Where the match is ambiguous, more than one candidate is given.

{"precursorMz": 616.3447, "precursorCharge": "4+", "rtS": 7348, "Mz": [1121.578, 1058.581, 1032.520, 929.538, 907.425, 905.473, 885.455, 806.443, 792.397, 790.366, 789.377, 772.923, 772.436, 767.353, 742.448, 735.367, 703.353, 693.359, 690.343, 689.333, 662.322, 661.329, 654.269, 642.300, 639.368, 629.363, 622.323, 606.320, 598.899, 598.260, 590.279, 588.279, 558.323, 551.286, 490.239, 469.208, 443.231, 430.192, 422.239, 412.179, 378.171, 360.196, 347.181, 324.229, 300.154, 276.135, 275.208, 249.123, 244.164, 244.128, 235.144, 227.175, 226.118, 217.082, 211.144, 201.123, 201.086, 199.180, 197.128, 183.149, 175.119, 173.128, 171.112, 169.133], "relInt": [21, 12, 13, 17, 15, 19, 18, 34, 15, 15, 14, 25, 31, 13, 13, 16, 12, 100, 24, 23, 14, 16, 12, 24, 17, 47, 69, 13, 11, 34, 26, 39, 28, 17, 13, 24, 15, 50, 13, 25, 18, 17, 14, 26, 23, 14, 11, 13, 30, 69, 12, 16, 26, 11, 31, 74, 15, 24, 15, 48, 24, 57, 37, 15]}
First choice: GIEFKDSKPILISDLLAAEM[Oxidation]KK
How sure: 99%
Also possible: n/a
PTMs: oxidation on M20
Chemical formula: C111H188N26O34S
Theoretical neutral mass: 2461.3502 Da
Mass error: -0.2 ppm
Matched intensity: 32%
Bonds covered: 11 of 21
Protein match: Glycerol-3-phosphate dehydrogenase [NAD(+)] (PANT1444_LOCUS14174, A0A7S0EYM2)
Position in protein: 147-168
Precursor neutral mass: 2461.350 Da
Ion assignments:
* 171.112 = b2
* 275.208 = y2
* 300.154 = b3
* 324.229 = internal-PIL
* 347.181 = y6^2
* 422.239 = y3
* 551.286 = y4
* 558.323 = y5-CH4SO
* 622.323 = y5
* 629.363 = y6-CH4SO
* 639.368 = internal-PILISD
* 690.343 = b6
* 693.359 = y6
* 742.448 = y7-CH4SO
* 806.443 = y7
* 905.473 = b8
* 1121.578 = y10

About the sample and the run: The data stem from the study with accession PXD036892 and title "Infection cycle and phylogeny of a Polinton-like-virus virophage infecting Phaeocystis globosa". Sample conditions: method: Q Exactive HF. The digest was prepared with trypsin. Fragmented by HCD.